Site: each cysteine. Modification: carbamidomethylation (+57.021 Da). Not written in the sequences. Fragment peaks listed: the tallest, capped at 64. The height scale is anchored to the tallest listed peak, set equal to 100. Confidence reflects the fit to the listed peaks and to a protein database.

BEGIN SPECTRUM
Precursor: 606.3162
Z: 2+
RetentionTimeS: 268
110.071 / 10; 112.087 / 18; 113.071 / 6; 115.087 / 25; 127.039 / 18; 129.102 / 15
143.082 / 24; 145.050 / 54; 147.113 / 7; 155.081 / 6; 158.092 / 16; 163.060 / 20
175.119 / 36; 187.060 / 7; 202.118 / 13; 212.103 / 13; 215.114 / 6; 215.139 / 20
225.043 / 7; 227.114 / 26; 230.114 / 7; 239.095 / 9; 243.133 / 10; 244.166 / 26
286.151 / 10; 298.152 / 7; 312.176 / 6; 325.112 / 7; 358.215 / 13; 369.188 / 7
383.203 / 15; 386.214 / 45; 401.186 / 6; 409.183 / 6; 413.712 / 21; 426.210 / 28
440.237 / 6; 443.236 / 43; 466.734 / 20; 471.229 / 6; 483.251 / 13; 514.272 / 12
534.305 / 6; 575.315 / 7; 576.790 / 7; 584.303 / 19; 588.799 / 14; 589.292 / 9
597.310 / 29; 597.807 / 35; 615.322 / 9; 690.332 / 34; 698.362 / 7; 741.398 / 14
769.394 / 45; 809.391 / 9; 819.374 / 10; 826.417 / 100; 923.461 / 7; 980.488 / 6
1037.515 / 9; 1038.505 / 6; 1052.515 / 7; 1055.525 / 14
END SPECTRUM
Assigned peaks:
y9	826.417
b8	769.394
b4	386.214
y5	443.236
y1	175.119
precursor-NH3^2	597.807
b6	597.310
y5-NH3	426.210
a2	115.087
b2	143.082
y9^2	413.712
R-NH3 immonium	112.087
y1-NH3	158.092
a8	741.398
a3	202.118
b3-H2O	212.103
y10-NH3^2	483.251
y6	514.272
y9-NH3	809.391
y7	615.322
b12	1037.515
b3	230.114
b4-NH3	369.188
y11-NH3	1052.515
b10	923.461
b7	698.362
b11	980.488
y2-NH3	215.114
PG internal	155.081
Putative peptide: AASRPNTAPGGGR
ID confidence: 99%
Molecular formula: C48H82N20O17; Error: +1.0 ppm; Bond coverage: 9 of 12; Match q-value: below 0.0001; Neutral mass: 1210.618 Da; Residues whose order the peaks leave open: P5-N6, P9-G10

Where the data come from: The sample originates from Chlamydomonas reinhardtii. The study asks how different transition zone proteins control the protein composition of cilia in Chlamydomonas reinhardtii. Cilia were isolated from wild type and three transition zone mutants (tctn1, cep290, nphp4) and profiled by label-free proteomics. The sample: strain: 21gr (CC-1690, mt+); genotype: wild type; material: cilia. The proteins were cleaved with trypsin. Fragment spectra were generated by HCD and measured on Q Exactive HF.